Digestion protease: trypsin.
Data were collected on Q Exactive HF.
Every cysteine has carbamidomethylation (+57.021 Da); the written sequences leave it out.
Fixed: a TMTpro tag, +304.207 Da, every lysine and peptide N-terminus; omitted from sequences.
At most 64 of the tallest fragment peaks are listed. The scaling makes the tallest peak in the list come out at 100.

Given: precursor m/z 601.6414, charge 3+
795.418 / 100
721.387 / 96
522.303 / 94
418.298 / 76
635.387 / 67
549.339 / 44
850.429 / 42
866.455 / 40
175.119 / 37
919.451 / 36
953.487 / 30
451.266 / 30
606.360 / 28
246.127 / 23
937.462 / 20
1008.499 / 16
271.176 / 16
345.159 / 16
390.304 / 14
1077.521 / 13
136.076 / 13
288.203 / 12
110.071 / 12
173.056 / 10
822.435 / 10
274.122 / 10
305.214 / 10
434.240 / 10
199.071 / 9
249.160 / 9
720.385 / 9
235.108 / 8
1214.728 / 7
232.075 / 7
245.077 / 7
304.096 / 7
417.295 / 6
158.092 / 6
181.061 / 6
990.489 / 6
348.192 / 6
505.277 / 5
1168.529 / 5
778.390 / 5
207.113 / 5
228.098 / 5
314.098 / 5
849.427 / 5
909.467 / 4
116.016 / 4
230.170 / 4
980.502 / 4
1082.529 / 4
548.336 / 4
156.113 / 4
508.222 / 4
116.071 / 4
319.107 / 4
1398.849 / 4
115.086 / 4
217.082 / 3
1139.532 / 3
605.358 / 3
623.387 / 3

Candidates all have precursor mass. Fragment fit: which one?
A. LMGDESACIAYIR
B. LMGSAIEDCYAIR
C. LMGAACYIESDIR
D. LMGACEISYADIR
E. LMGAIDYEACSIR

Option A, LMGDESACIAYIR.

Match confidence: secure, 99%
Peak assignments:
Y immonium: 136.076
y1-NH3: 158.092
internal GD: 173.056
y1: 175.119
internal ES-H2O: 199.071
internal AY-CO: 207.113
internal ES: 217.082
internal AC: 232.075
internal AY: 235.108
internal DE: 245.077
internal CI-CO: 246.127
y2-NH3: 271.176
internal CI: 274.122
y2: 288.203
internal MGD: 304.096
cleaved tag: 305.214
internal SAC: 319.107
internal ACI: 345.159
internal IAY: 348.192
a1: 390.304
b1: 418.298
y3-NH3: 434.240
y3: 451.266
y4-NH3: 505.277
internal CIAY: 508.222
y4: 522.303
b2: 549.339
b3: 606.360
y5: 635.387
b4: 721.387
y6-NH3: 778.390
y6: 795.418
a5: 822.435
y7-NH3: 849.427
b5: 850.429
y7: 866.455
a6: 909.467
b6-H2O: 919.451
b6: 937.462
y8: 953.487
a7: 980.502
b7-H2O: 990.489
b7: 1008.499
y9: 1082.529
b8: 1168.529